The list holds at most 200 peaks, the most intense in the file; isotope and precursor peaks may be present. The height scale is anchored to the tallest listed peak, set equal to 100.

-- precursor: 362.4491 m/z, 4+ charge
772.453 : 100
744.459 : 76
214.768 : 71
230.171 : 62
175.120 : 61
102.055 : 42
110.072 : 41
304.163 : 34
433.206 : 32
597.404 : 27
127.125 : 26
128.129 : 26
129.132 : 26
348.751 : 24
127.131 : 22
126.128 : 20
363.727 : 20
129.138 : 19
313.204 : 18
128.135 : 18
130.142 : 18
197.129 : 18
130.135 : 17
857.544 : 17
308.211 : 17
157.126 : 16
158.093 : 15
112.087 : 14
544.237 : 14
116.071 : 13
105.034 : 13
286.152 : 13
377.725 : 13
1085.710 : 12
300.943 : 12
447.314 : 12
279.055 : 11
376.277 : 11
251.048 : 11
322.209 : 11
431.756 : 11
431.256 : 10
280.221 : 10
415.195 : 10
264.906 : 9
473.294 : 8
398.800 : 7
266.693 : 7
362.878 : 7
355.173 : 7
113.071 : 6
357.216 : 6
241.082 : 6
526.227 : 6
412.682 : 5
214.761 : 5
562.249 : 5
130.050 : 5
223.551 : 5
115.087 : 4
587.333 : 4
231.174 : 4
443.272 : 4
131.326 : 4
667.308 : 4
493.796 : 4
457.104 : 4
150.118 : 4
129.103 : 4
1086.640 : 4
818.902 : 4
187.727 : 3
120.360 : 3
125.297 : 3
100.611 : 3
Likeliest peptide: ERK(tmt)ELEEER
Confidence in the match: secure
PTMs: a TMT 6/10/11-plex tag on K3
Theoretical neutral mass: 1445.7677 Da
Intensity explained: 58%
Taxon: Homo sapiens
Peaks accounted for: a_1 = 102.06, imm R-NH3 = 112.09, reporter ion = 126.13, reporter ion = 127.13, reporter ion = 127.13, reporter ion = 128.13, reporter ion = 128.14, reporter ion = 129.13, reporter ion = 129.14, reporter ion = 130.14, reporter ion = 130.14, y_1-NH3 = 158.09, y_1 = 175.12, tag ion = 230.17, tag ion M+1 = 231.17, b_2 = 286.15, y_2 = 304.16, b_3-H2O++ = 313.20, b_3++ = 322.21, b_4-H2O++ = 377.73, y_3-H2O = 415.20, y_3 = 433.21, b_5++ = 443.27, y_4-H2O = 544.24, y_4 = 562.25, a_4 = 744.46, b_4 = 772.45

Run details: Origin (species): Homo sapiens. Sample details: strain: iPSC line with NKX2-1 GFP and SFTPC tdTomato reporters; material: iPSC-derived alveolar epithelial type 2 cells; genotype: doxycycline-inducible KRAS G12D in AAVS1; extract: whole proteome; tmt mix: doxycycline vs vehicle. Proteolytic enzyme: trypsin. Data were collected on Q Exactive HF-X. Fragments with a clear isotope pattern were recalculated as singly charged ions.